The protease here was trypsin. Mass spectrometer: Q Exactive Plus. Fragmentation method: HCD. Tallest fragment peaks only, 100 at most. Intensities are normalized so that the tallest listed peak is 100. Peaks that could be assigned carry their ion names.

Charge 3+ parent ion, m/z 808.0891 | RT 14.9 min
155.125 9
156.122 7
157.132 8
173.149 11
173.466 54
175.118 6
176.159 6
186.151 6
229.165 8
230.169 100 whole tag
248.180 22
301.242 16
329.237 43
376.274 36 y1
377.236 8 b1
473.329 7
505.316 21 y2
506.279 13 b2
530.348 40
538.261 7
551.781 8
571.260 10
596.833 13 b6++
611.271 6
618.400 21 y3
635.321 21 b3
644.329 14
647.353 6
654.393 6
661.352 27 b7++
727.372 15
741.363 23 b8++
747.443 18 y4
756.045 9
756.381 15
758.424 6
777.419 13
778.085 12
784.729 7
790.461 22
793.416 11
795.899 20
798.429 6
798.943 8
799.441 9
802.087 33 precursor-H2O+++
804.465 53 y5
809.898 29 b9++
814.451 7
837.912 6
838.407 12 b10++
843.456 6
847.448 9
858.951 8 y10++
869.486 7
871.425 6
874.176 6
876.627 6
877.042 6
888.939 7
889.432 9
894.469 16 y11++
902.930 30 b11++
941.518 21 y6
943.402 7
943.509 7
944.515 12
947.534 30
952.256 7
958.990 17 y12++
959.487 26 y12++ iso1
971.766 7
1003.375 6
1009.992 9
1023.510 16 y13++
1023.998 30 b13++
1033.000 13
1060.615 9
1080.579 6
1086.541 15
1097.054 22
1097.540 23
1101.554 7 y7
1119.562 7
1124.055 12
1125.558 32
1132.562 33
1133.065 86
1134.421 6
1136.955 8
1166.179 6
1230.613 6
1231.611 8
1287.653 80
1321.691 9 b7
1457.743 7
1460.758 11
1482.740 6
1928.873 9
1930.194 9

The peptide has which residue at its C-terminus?
Lysine [K].

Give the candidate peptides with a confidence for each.
(tmt)-FEEAK(tmt)EEC(cam)HGEIEK(tmt)
Certainty: 0.99

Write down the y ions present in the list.
y1, y2, y3, y4, y5, y6, y7, y10, y11, y12 and y13.